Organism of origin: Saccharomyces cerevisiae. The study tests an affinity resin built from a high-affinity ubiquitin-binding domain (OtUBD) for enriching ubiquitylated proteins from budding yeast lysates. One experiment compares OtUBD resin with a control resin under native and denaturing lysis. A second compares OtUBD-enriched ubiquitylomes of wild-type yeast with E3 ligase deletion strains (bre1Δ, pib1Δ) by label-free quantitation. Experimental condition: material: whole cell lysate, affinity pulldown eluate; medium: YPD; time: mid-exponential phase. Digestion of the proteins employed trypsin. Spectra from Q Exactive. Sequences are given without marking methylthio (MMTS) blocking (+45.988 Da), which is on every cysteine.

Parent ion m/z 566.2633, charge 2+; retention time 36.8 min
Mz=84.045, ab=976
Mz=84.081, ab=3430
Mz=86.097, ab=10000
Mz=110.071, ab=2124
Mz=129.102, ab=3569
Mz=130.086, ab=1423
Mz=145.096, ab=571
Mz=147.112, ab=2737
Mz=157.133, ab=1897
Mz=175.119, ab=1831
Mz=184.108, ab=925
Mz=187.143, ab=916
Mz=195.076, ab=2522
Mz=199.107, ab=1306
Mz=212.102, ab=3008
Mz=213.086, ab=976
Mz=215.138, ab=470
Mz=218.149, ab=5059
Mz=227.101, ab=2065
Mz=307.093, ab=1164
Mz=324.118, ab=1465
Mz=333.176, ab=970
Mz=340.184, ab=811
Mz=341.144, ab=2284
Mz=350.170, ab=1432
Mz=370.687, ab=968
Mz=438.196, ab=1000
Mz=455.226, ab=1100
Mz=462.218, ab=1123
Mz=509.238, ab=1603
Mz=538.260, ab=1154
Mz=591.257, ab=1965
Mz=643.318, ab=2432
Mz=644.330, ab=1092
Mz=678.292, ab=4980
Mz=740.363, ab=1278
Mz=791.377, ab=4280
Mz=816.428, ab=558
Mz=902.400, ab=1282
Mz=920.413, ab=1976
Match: NPELSEEDAK, 0.99
Modified residues: none
Theoretical neutral mass: 1130.5091 Da
Precursor error: +2.6 ppm
Explained intensity: 74%
Species: Saccharomyces cerevisiae
Order not shown by the fragments: none
Peak annotations:
Mz=84.045, ab=976, assignment=imm. E-H2O
Mz=84.081, ab=3430, assignment=imm. K-NH3
Mz=86.097, ab=10000, assignment=imm. L/I
Mz=110.071, ab=2124, assignment=unassigned
Mz=129.102, ab=3569, assignment=y1-H2O
Mz=130.086, ab=1423, assignment=y1-NH3
Mz=145.096, ab=571, assignment=unassigned
Mz=147.112, ab=2737, assignment=y1
Mz=157.133, ab=1897, assignment=unassigned
Mz=175.119, ab=1831, assignment=unassigned
Mz=184.108, ab=925, assignment=a2
Mz=187.143, ab=916, assignment=unassigned
Mz=195.076, ab=2522, assignment=b2-NH3
Mz=199.107, ab=1306, assignment=int. PE-CO
Mz=212.102, ab=3008, assignment=b2
Mz=213.086, ab=976, assignment=unassigned
Mz=215.138, ab=470, assignment=unassigned
Mz=218.149, ab=5059, assignment=y2
Mz=227.101, ab=2065, assignment=int. PE
Mz=307.093, ab=1164, assignment=unassigned
Mz=324.118, ab=1465, assignment=b3-NH3
Mz=333.176, ab=970, assignment=y3
Mz=340.184, ab=811, assignment=int. PEL
Mz=341.144, ab=2284, assignment=b3
Mz=350.170, ab=1432, assignment=unassigned
Mz=370.687, ab=968, assignment=unassigned
Mz=438.196, ab=1000, assignment=unassigned
Mz=455.226, ab=1100, assignment=unassigned
Mz=462.218, ab=1123, assignment=y4
Mz=509.238, ab=1603, assignment=y9++
Mz=538.260, ab=1154, assignment=unassigned
Mz=591.257, ab=1965, assignment=y5
Mz=643.318, ab=2432, assignment=unassigned
Mz=644.330, ab=1092, assignment=unassigned
Mz=678.292, ab=4980, assignment=y6
Mz=740.363, ab=1278, assignment=unassigned
Mz=791.377, ab=4280, assignment=y7
Mz=816.428, ab=558, assignment=unassigned
Mz=902.400, ab=1282, assignment=y8-H2O
Mz=920.413, ab=1976, assignment=y8